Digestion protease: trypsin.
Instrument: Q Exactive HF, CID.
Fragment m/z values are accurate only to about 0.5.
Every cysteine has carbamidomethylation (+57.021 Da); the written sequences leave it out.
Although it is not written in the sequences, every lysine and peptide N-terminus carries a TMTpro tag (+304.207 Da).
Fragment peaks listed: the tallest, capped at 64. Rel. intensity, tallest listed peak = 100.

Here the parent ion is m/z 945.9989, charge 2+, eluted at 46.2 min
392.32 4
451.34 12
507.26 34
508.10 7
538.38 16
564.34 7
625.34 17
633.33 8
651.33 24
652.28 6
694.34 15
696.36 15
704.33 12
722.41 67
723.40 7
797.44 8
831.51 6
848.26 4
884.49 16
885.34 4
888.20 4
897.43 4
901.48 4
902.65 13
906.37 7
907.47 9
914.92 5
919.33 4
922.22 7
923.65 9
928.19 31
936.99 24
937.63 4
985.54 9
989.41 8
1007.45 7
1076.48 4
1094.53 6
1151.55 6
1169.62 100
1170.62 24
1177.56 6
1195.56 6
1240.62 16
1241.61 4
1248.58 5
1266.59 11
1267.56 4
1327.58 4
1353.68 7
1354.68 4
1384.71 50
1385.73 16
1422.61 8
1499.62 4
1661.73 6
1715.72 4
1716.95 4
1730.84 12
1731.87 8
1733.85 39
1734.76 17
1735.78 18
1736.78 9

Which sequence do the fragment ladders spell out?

Neutral mass 1889.983 Da (precursor m/z 945.9989, 2+).

y ions: C-terminus first, starting mass water plus a proton (19.018):
y1 451.34: +432.32 = K(+304.21)
y2 538.38: +87.04 = S
y3 625.34: +86.96 = S
y4 696.36: +71.02 = A
y5 797.44: +101.08 = T
y6 884.49: +87.05 = S
y7 985.54: +101.05 = T
y9 1169.62: +184.08 = a gap that may be A + L/I, or P + S (this step gives no order)
y10 1240.62: +71.00 = A
y11 1327.58: +86.96 = S
y12 1384.71: +57.13 = G
y13 1499.62: +114.91 = D
Remaining mass between the last y ion and MH+: 391.37 = S with the terminal +304.21

b series, N-terminal residue first, counted from a proton (1.007):
b1 392.32: +391.31 = S with the terminal +304.21
b2 507.26: +114.94 = D
b3 564.34: +57.08 = G
b4 651.33: +86.99 = S
b5 722.41: +71.08 = A
b7 906.37: +183.96 = a gap that may be A + L/I, or P + S (this step gives no order)
b8 1007.45: +101.08 = T
b9 1094.53: +87.08 = S
b10 1195.56: +101.03 = T
b11 1266.59: +71.03 = A
b12 1353.68: +87.09 = S
Difference between MH+ less water and the last b ion: 519.30 = a gap that may be K(+304.21) + S (this step gives no order)

Combined: SDGSA<183.96>TSTASSK. These steps give only the mass of each gap.

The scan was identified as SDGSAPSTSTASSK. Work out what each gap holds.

- PS: calculated 184.085, observed 183.96
Total: 1889.983 Da calculated, 1889.983 Da from the precursor.

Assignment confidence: high
Annotated peaks: 451.34: y1, 538.38: y2, 625.34: y3, 696.36: y4, 797.44: y5, 884.49: y6, 985.54: y7, 1169.62: y9, 1240.62: y10, 1327.58: y11, 1384.71: y12, 1499.62: y13, 392.32: b1, 507.26: b2, 564.34: b3, 651.33: b4, 722.41: b5, 906.37: b7, 1007.45: b8, 1094.53: b9, 1195.56: b10, 1266.59: b11, 1353.68: b12, 1151.55: y9-H2O, 633.33: b4-H2O, 704.33: b5-H2O, 989.41: b8-H2O, 1076.48: b9-H2O, 1177.56: b10-H2O, 1248.58: b11-H2O, 1422.61: b13-H2O, 694.34: a5, 936.99: prec-H2O++, 508.10: b2 M+1, 652.28: b4 M+1, 723.40: b5 M+1, 885.34: y6 M+1, 1170.62: y9 M+1, 1241.61: y10 M+1, 1267.56: b11 M+1, 1354.68: b12 M+1, 1385.73: y12 M+1